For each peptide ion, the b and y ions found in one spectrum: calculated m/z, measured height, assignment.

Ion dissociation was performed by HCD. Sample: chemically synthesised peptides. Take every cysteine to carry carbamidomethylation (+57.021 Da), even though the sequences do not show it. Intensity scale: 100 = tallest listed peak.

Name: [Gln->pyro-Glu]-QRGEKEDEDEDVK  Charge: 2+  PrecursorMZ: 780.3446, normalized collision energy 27
147.113 23 y1
246.181 100 y2
268.140 6 b2
361.208 11 y3
454.204 8 b4
490.251 25 y4
535.723 4 b9(2+)
582.299 6 b5
600.244 6 b10(2+)
605.278 5 y5
657.758 69 b11(2+)
707.292 38 b12(2+)
711.342 8 b6
734.320 18 y6
826.369 28 b7
849.347 6 y7
955.412 7 b8
978.390 4 y8
1070.438 26 b9
1106.485 2 y9
1199.481 10 b10
1292.549 4 y11
1314.508 72 b11
1413.576 12 b12

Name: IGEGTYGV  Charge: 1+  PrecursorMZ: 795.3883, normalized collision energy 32
171.113 45 b2
175.108 24 y2
300.155 38 b3
338.171 100 y3
357.177 31 b4
439.219 15 y4
458.225 30 b5
496.240 24 y5
621.288 21 b6
678.309 14 b7
682.304 21 y7

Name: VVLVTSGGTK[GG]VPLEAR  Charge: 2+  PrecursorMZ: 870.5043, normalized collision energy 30
175.119 8 y1
199.144 59 b2
246.156 17 y2
312.228 78 b3
375.199 7 y3
411.297 12 b4
512.344 6 b5
571.320 6 y10(2+)
585.336 92 y5
614.836 12 y11(2+)
665.360 19 y12(2+)
684.404 23 y6
714.894 12 y13(2+)
771.436 15 y14(2+)
926.542 18 y7
1027.589 16 y8
1084.611 27 y9
1141.632 63 y10
1155.673 12 b11
1228.664 75 y11
1329.712 100 y12
1428.781 23 y13
1541.865 7 y14

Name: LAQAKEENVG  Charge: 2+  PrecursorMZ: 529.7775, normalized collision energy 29
175.108 20 y2
185.128 38 b2
313.187 20 b3
384.224 9 b4
385.706 2 b7(2+)
437.717 5 y8(2+)
442.727 18 b8(2+)
492.261 4 b9(2+)
512.319 3 b5
641.362 5 b6
675.331 13 y6
746.368 24 y7
770.404 20 b7
874.427 21 y8
884.447 100 b8
945.464 14 y9

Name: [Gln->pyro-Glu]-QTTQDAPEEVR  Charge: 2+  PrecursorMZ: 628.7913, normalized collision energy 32
175.119 6 y1
274.187 9 y2
314.135 2 b3
315.166 4 y5(2+)
403.230 4 y3
442.193 4 b4
532.273 2 y4
557.220 14 b5
629.325 100 y5
700.362 20 y6
815.389 18 y7
943.448 2 y8

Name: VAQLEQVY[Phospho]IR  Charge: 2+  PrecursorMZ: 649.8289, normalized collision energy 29
171.113 22 b2
175.119 9 y1
288.203 9 y2
299.171 66 b3
379.683 4 y5(2+)
412.255 11 b4
444.205 2 y6(2+)
500.747 4 y7(2+)
531.233 47 y3
541.298 8 b5
564.776 16 y8(2+)
600.295 9 y9(2+)
630.301 41 y4
669.357 5 b6
758.360 21 y5
768.425 3 b7
887.402 77 y6
1000.486 100 y7
1128.545 2 y8
1199.582 6 y9

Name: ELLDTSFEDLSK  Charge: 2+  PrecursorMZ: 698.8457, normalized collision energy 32
147.113 22 y1
234.145 62 y2
243.134 82 b2
347.229 23 y3
356.218 4 b3
462.256 25 y4
471.245 3 b4
591.298 24 y5
738.367 38 y6
825.399 64 y7
926.447 65 y8
1041.474 100 y9
1154.558 62 y10

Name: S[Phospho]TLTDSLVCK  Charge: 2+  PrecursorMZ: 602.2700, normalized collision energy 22
147.113 14 y1
269.053 6 b2
307.143 30 y2
382.137 17 b3
406.212 14 y3
411.705 2 y7(2+)
468.247 11 y8(2+)
483.185 7 b4
519.296 8 y4
606.328 19 y5
721.355 35 y6
822.403 100 y7
897.396 2 b8
935.487 21 y8
1036.534 3 y9
1057.427 2 b9

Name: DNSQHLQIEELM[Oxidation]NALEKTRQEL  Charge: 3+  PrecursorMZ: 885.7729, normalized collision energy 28
230.077 50 b2
387.727 50 y6(2+)
508.790 25 y8(2+)
545.304 25 y4
582.227 75 b5
597.773 50 b10(2+)
646.352 75 y5
654.315 50 b11(2+)
674.848 50 y11(2+)
695.311 75 b6
731.390 25 y12(2+)
820.373 75 b14(2+)
823.369 75 b7
860.433 75 y14(2+)
903.489 100 y7
916.975 50 y15(2+)
936.453 75 b8
981.004 75 y16(2+)
1016.573 100 y8
1037.546 100 y17(2+)
1106.076 50 y18(2+)
1194.539 50 b10
1201.654 50 y10

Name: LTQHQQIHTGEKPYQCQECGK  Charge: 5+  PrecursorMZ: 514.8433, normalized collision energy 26
147.113 29 y1
204.134 21 y2
215.139 36 b2
240.632 7 b4(2+)
364.165 64 y3
493.208 71 y4
493.762 7 b8(2+)
554.618 7 b14(3+)
574.584 7 y14(3+)
597.304 14 b15(3+)
621.266 14 y5
637.318 14 b11(2+)
649.287 21 y10(2+)
650.648 36 b16(3+)
693.334 21 b17(3+)
697.651 21 y17(3+)
736.348 7 b18(3+)
742.319 29 y12(2+)
743.337 100 y18(3+)
781.297 29 y6
792.843 43 y13(2+)
861.372 14 y14(2+)

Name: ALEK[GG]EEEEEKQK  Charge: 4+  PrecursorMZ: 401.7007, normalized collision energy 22
147.113 4 y1
185.128 43 b2
202.137 2 y3(2+)
266.658 8 y4(2+)
275.171 2 y2
278.658 7 b4(2+)
314.171 5 b3
331.179 2 y5(2+)
395.701 9 y6(2+)
403.266 4 y3
430.877 25 y9(3+)
460.222 14 y7(2+)
473.891 100 y10(3+)
511.586 57 y11(3+)
524.743 29 y8(2+)
532.309 6 y4
645.812 9 y9(2+)
661.352 5 y5
710.334 5 y10(2+)
790.394 2 y6

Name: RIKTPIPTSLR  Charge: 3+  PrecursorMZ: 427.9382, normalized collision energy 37
175.119 12 y1
250.171 3 b4(2+)
287.171 8 y5(2+)
288.203 2 y2
298.698 14 b5(2+)
355.240 1 b6(2+)
375.235 8 y3
398.287 15 b3
476.283 23 y4
499.335 11 b4
573.336 100 y5
596.388 2 b5
686.420 2 y6
709.472 3 b6
783.472 2 y7